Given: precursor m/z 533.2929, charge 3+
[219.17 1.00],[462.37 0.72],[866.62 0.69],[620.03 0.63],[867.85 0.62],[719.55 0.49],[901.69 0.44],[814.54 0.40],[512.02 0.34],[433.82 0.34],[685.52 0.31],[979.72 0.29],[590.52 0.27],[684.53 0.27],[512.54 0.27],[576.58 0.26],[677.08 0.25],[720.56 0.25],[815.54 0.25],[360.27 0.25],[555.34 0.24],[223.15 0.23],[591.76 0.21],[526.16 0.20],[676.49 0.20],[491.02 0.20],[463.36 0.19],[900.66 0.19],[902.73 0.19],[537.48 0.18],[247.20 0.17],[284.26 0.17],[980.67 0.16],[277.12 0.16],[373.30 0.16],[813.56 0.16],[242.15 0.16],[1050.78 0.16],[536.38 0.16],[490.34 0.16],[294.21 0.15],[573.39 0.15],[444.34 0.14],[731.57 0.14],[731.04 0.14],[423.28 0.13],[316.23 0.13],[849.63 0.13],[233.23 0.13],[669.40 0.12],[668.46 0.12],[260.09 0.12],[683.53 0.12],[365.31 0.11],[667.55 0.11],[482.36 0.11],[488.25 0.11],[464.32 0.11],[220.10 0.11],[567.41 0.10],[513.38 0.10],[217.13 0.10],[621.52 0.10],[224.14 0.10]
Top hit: M[+15.9949]VLSTALFEKPAFK
How sure: near certain
Modified residues: oxidation on M1; Molecular formula: C75H120N16O20S; Precursor mass error: -1.1 ppm; Share of listed intensity explained: 46%; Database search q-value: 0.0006; Neutral mass: 1596.857 Da; Termini: one end was not made by the enzyme
Annotation: 294.21: y2, 365.31: y3, 462.37: y4, 590.52: y5, 719.55: y6, 866.62: y7, 433.82: y7++, 979.72: y8, 490.34: y8++, 1050.78: y9, 526.16: y9++, 576.58: y10++, 620.03: y11++, 676.49: y12++, 247.20: b2, 360.27: b3, 444.34: y4-H2O, 219.17: a2, 463.36: y4 isotope, 720.56: y6 isotope, 980.67: y8 isotope

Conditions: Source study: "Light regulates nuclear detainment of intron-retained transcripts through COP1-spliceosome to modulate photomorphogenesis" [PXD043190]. Taxon: Arabidopsis thaliana. Sample details: genotype: DCS4 overexpression (Flag tag); treatment: immunoprecipitation bait DCS4 (Flag tag). Peptides were produced with trypsin as the protease. These are HCD spectra acquired on Orbitrap Fusion. Low-resolution MS/MS; allow 0.5 m/z on fragment masses.